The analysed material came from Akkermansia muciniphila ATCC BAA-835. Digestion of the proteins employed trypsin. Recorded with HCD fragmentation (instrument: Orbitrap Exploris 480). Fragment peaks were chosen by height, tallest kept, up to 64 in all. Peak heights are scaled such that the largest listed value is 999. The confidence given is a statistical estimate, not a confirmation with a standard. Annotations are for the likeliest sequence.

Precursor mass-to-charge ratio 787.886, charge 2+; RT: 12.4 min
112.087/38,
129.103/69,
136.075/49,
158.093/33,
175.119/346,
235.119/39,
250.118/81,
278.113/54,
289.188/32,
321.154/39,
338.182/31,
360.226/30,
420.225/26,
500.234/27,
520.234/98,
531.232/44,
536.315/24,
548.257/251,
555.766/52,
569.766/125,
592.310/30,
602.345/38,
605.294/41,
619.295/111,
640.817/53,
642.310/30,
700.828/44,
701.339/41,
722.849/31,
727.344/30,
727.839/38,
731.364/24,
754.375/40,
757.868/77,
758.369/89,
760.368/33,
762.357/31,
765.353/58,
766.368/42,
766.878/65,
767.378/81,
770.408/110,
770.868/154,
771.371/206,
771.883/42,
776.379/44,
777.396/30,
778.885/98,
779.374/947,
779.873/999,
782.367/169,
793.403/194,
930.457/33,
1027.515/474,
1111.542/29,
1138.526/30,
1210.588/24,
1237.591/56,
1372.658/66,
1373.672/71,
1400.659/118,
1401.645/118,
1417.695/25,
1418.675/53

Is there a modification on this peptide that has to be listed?
No.

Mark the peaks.
R-NH3 immonium 112.087, Y immonium 136.075, y1-NH3 158.093, y1 175.119, int(PH) 235.119, a2 250.118, b2 278.113, y2-NH3 321.154, y2 338.182, y3-NH3 420.225, b9^2 520.234, b4-NH3 531.232, y4 536.315, b4 548.257, b10^2 569.766, y10^2 592.310, b11^2 619.295, y11-NH3^2 640.817, b12^2 700.828, a6 754.375, b6-NH3 765.353, y7-NH3 776.379, p-H2O^2 778.885, p-NH3^2 779.374, p-NH3^2 13C 779.873, b6 782.367, y7 793.403, y8 930.457, y9 1027.515, b10 1138.526, b11 1237.591, a12 1372.658, a12 13C 1373.672, b12 1400.659

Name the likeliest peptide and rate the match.
NYNRPHPGCVVYR
Certainty: 99%
Other possibilities: n/a

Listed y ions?
y1, y2, y4, y7, y8, y9 and y10.

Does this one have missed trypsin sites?
No missed sites.

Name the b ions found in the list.
b2, b4, b6, b9, b10, b11 and b12.

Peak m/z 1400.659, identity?
Ion: b12. m/z: 1400.659. Corresponds to the first 12 residues (NYNRPHPGCVVY), charge 1+.